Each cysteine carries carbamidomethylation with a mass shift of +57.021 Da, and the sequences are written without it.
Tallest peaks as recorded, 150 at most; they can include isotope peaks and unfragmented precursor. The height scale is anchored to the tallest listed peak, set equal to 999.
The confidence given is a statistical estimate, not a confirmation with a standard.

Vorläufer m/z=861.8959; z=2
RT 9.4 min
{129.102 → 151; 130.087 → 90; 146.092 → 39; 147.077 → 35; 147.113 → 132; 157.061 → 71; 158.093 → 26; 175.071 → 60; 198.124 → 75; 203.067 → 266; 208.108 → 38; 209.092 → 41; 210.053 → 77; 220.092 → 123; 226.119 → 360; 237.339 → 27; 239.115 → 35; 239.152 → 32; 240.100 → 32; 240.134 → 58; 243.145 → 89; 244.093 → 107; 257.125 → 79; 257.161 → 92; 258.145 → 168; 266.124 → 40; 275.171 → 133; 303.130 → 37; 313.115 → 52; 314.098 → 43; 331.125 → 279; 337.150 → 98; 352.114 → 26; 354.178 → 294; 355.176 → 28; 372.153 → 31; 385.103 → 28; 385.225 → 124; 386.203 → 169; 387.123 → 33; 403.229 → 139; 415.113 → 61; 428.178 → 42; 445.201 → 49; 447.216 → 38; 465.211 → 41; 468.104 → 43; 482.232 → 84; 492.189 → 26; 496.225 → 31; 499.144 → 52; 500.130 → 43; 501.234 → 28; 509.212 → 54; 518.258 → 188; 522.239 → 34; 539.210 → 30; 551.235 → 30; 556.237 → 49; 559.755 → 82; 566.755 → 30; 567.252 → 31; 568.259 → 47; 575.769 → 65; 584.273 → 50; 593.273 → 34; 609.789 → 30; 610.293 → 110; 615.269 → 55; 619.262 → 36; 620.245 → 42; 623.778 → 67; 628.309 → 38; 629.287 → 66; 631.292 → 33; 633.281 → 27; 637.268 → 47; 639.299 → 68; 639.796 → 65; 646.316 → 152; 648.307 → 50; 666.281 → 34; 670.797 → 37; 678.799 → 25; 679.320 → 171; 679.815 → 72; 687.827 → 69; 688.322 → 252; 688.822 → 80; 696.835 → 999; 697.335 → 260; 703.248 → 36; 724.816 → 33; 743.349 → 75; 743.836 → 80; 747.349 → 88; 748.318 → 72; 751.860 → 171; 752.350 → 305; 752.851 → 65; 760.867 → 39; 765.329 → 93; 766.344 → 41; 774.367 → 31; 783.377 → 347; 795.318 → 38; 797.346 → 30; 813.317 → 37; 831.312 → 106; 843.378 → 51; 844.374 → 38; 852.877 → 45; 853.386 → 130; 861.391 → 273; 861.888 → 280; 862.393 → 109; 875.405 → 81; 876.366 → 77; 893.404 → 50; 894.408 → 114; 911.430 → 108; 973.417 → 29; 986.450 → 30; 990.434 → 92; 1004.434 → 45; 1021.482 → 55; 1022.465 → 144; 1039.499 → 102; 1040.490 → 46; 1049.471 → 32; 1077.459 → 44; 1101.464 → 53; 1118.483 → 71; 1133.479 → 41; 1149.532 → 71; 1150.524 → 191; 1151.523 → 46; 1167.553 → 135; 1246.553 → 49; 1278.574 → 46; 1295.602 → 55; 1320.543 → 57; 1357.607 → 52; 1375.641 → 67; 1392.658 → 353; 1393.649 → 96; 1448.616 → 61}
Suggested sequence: SDQPQQQQHQDQQK (confidence 0.99)
Chemical formula: C68H107N25O28 | Theoretical neutral mass: 1721.7717 Da | Precursor mass error: +3.2 ppm | Source protein: Secreted protein (CELE_Y39B6A.5, Q9NET2) | Position in protein: 69-82 | Precursor neutral mass: 1721.777 Da
Labelled peaks: 147.113 is y1 | 275.171 is y2 | 403.229 is y3 | 518.258 is y4 | 646.316 is y5 | 783.377 is y6 | 911.430 is y7 | 1039.499 is y8 | 1167.553 is y9 | 584.273 is y9++ | 1295.602 is y10 | 648.307 is y10++ | 1392.658 is y11 | 696.835 is y11++ | 760.867 is y12++ | 203.067 is b2 | 331.125 is b3 | 428.178 is b4 | 556.237 is b5 | 1077.459 is b9 | 1320.543 is b11 | 1448.616 is b12 | 724.816 is b12++ | 129.102 is y1-H2O | 130.087 is y1-NH3 | 257.161 is y2-H2O | 258.145 is y2-NH3 | 386.203 is y3-NH3 | 501.234 is y4-NH3 | 628.309 is y5-H2O | 629.287 is y5-NH3 | 766.344 is y6-NH3 | 894.408 is y7-NH3 | 447.216 is y7-H2O++ | 1021.482 is y8-H2O | 1022.465 is y8-NH3 | 1149.532 is y9-H2O | 1150.524 is y9-NH3 | 575.769 is y9-NH3++ | 1278.574 is y10-NH3 | 639.299 is y10-H2O++ | 1375.641 is y11-NH3 | 687.827 is y11-H2O++ | 688.322 is y11-NH3++ | 751.860 is y12-H2O++ | 752.350 is y12-NH3++ | 313.115 is b3-H2O | 314.098 is b3-NH3 | 539.210 is b5-NH3 | 666.281 is b6-H2O | 795.318 is b7-NH3 | 175.071 is a2 | 303.130 is a3 | 1049.471 is a9 | 852.877 is p-H2O++ | 853.386 is p-NH3++ | 861.888 is p++ | 198.124 is internal QP-CO | 226.119 is internal QP | 244.093 is internal DQ | 257.125 is internal QQ | 266.124 is internal QH | 354.178 is internal QPQ | 372.153 is internal QDQ | 482.232 is internal QPQQ | 509.212 is internal QHQD | 522.239 is internal QQQH | 610.293 is internal PQQQQ | 747.349 is internal PQQQQH | 639.796 is y10-H2O++ 13C | 688.822 is y11-NH3++ 13C | 697.335 is y11++ 13C | 752.851 is y12-NH3++ 13C | 862.393 is p++ 13C | 1151.523 is y9-NH3 13C

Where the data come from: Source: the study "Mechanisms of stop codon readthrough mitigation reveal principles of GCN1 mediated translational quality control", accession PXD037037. The study's record names Caenorhabditis elegans and Homo sapiens. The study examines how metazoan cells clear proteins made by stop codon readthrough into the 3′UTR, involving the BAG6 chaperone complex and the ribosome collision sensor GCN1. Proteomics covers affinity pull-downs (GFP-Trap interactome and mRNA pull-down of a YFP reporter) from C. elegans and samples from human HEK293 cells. Cleaved with trypsin. Fragmentation: HCD; instrument: Q Exactive HF.